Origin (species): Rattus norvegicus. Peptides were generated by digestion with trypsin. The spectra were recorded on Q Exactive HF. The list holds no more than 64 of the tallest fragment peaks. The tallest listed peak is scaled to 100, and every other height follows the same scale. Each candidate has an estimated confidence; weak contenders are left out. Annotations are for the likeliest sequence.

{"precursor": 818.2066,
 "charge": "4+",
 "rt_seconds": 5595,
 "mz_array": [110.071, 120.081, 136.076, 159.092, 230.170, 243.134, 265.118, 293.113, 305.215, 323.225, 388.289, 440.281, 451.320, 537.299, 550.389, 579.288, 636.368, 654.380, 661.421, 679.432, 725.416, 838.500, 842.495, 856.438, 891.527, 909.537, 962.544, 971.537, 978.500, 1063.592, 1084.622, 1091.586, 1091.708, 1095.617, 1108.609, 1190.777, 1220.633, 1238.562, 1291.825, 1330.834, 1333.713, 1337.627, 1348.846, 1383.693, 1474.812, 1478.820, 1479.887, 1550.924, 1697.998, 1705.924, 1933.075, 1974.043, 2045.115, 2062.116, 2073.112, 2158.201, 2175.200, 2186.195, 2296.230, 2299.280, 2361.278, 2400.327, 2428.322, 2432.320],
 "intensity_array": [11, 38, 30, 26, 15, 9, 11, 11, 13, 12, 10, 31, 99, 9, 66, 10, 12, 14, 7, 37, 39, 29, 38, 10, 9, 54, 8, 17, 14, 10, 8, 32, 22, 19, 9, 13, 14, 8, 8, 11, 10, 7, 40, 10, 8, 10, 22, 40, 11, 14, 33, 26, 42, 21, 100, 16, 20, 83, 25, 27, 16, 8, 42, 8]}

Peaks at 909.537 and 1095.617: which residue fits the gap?
Peak-to-peak difference 186.080; matches tryptophan (W), residue mass 186.079.

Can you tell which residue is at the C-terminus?
K (lysine).

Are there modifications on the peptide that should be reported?
Yes. The peptide carries the following: a TMTpro tag on the N-terminus and a TMTpro tag on K23.

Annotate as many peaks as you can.
y1 +K(tmtpro) 451.320
y2 +V 550.389
y3 +E 679.432
y4 +Y 842.495
y5 +E 971.537
y6 +L 1084.622
y14 1933.075
y15 +E 2062.116
y16 +L 2175.200
y17 +W 2361.278
y18 +A 2432.320
b3 +(tmtpro)-YSV 654.380
b4 +A 725.416
b5 +L 838.500
b6 +A 909.537
b7 +W 1095.617
b12 1705.924
b15 +PNG 1974.043
b16 +V 2073.112
b17 +I 2186.195
b18 +L 2299.280
b19 +E 2428.322
y3-18 661.421
b2-18 537.299
b3-18 636.368
b6-18 891.527
a1 440.281
a16 2045.115
a17 2158.201
a19 2400.327
LE internal 243.134
EY-28 internal 265.118
EY internal 293.113
imm(Y) 136.076
imm(W) 159.092
cleaved tag 305.215

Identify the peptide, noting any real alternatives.
(tmtpro)-YSVALAWLEPDRPNGVILEYEVK(tmtpro) [99%]

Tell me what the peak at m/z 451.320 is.
m/z 451.320 is due to y1, that is, the last residue (K), charge 1+.

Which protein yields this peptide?
receptor protein-tyrosine kinase (Epha4, D3ZZK3), residues 455 to 477.

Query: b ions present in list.
b3, b4, b5, b6, b7, b12, b15, b16, b17, b18 and b19.